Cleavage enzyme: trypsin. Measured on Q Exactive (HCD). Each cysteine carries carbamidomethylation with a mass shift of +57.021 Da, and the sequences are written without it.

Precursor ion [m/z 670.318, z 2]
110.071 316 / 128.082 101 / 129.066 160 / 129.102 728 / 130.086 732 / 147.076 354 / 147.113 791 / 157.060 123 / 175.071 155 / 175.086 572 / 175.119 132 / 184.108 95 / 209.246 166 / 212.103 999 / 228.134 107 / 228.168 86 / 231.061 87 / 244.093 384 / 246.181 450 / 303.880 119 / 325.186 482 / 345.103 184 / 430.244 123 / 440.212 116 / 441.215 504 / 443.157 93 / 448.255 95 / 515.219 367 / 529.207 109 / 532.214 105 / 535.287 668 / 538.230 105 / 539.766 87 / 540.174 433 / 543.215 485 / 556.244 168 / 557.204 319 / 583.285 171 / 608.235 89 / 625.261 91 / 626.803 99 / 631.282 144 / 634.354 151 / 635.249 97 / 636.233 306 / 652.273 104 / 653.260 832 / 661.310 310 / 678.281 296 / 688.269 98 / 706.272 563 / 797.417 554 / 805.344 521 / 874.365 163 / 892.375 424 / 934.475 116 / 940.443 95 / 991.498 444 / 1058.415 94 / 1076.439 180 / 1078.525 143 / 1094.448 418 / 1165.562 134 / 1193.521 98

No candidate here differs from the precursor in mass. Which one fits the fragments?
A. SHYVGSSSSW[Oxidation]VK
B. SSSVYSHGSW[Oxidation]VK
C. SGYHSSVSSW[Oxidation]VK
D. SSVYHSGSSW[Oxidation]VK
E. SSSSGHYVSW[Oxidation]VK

Best fit: E

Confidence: very likely
Peaks accounted for:
m/z 110.071: imm(H)
m/z 129.102: y1-H2O+
m/z 130.086: y1-NH3+
m/z 147.076: a2+
m/z 147.113: y1+
m/z 157.060: b2-H2O+
m/z 175.071: b2+
m/z 228.168: y2-H2O+
m/z 244.093: b3-H2O+
m/z 246.181: y2+
m/z 430.244: y3-H2O+
m/z 448.255: y3+
m/z 515.219: a6+
m/z 535.287: y4+
m/z 539.766: y9++
m/z 543.215: b6+
m/z 583.285: y10++
m/z 626.803: y11++
m/z 634.354: y5+
m/z 661.310: precursor-H2O++
m/z 678.281: a7+
m/z 688.269: b7-H2O+
m/z 706.272: b7+
m/z 797.417: y6+
m/z 805.344: b8+
m/z 874.365: b9-H2O+
m/z 892.375: b9+
m/z 934.475: y7+
m/z 991.498: y8+
m/z 1076.439: b10-H2O+
m/z 1078.525: y9+
m/z 1094.448: b10+
m/z 1165.562: y10+
m/z 1193.521: b11+